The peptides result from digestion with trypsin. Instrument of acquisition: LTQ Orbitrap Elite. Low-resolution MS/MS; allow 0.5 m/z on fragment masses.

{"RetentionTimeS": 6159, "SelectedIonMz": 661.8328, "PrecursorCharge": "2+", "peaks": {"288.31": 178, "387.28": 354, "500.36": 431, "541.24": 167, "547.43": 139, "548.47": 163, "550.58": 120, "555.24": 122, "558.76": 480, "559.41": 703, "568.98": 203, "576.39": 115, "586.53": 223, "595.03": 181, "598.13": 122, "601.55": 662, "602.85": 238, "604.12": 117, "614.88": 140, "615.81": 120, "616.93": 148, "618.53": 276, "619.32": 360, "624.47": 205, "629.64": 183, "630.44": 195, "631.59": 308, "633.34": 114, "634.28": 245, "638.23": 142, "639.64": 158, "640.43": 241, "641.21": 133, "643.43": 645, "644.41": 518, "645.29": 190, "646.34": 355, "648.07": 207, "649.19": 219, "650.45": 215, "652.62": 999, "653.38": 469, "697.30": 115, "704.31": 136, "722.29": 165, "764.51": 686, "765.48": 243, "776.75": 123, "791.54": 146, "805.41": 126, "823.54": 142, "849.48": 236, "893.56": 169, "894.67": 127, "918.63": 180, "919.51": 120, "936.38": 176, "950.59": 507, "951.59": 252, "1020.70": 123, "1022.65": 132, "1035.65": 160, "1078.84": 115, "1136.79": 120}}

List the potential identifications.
{"ADDAGEYTIVIR": "almost certain, 99%"}

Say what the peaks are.
y2+ at 288.31, y3+ at 387.28, y4+ at 500.36, y5+ at 601.55, y6+ at 764.51, y7+ at 893.56, y8+ at 950.59, y10++ at 568.98, b7+ at 722.29, b9+ at 936.38, b6-H2O+ at 541.24, b7-H2O+ at 704.31, b8-H2O+ at 805.41, prec-H2O++ at 652.62, y6+ isotope at 765.48, y8+ isotope at 951.59

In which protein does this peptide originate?
Titin (A0A8D0P1X1), residues 1103 to 1114 (shared; other genes: 31).

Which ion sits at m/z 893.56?
Identity of m/z 893.56: y7+ - the last 7 residues (EYTIVIR), charge 1+.